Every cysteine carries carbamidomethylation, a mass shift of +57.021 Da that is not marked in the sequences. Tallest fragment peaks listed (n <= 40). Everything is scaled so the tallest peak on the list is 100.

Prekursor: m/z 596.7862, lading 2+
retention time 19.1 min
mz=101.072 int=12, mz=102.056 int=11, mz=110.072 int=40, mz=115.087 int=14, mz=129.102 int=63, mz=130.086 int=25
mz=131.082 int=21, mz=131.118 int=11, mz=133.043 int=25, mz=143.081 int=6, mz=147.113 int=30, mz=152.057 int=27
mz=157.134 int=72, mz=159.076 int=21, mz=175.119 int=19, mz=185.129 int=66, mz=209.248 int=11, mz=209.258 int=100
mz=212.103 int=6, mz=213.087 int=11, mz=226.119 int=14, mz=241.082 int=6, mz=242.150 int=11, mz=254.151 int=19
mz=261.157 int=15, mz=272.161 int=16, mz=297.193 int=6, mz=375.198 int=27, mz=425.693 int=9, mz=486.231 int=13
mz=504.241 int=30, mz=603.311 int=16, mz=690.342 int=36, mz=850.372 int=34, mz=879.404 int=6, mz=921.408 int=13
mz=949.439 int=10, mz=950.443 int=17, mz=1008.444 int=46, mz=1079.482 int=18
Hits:
1. IASACSVENNK | near certain, 99%
Mods: only the fixed ones
Chemical formula: C47H81N15O19S
Error: +2.1 ppm
Matched intensity: 66%
Backbone bonds with an ion: 10 of 10
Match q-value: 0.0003
Neutral mass: 1191.558 Da
Residues whose order the peaks leave open: none
Identified fragments:
immonium E	102.056
y1-18	129.102
y1-17	130.086
int AS-28	131.082
immonium C(cam)	133.043
y1	147.113
a2	157.134
int AS	159.076
b2	185.129
b3-18	254.151
y2	261.157
b3	272.161
y3	375.198
y7^2	425.693
y4-18	486.231
y4	504.241
y5	603.311
y6	690.342
y7	850.372
y8	921.408
y9	1008.444
y10	1079.482

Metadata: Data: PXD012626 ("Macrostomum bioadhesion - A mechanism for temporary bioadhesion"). Species sampled: Macrostomum lignano. Sample conditions: strain: DV1; material: tail tissue; extract: deglycosylated. Protease for the digest: trypsin. Peptides were fragmented with HCD and the spectra were recorded on Q Exactive.